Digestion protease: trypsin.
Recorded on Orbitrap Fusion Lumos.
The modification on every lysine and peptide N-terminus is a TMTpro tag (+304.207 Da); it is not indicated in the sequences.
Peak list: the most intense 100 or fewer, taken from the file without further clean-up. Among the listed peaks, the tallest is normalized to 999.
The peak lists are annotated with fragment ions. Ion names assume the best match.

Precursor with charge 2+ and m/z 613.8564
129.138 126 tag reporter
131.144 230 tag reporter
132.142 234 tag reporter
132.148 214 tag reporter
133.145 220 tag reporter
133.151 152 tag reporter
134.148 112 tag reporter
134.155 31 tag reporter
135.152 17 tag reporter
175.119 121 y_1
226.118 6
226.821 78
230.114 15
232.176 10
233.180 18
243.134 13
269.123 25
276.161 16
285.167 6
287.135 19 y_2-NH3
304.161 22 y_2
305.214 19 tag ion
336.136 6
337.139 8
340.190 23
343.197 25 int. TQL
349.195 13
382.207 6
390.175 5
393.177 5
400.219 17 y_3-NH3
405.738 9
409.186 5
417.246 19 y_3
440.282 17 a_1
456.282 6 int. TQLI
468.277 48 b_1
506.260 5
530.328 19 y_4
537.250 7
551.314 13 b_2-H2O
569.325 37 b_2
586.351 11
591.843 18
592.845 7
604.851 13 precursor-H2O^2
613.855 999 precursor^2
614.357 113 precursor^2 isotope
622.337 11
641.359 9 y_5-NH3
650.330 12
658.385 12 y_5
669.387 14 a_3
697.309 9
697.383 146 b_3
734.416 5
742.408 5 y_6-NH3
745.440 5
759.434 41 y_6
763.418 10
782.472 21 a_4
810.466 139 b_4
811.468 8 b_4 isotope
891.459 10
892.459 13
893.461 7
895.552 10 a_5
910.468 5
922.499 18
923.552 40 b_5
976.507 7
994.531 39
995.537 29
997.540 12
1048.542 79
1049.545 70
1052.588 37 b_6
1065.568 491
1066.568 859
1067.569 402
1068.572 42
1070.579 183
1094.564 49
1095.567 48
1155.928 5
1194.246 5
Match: YTQLIER, low; else YTQIIER, low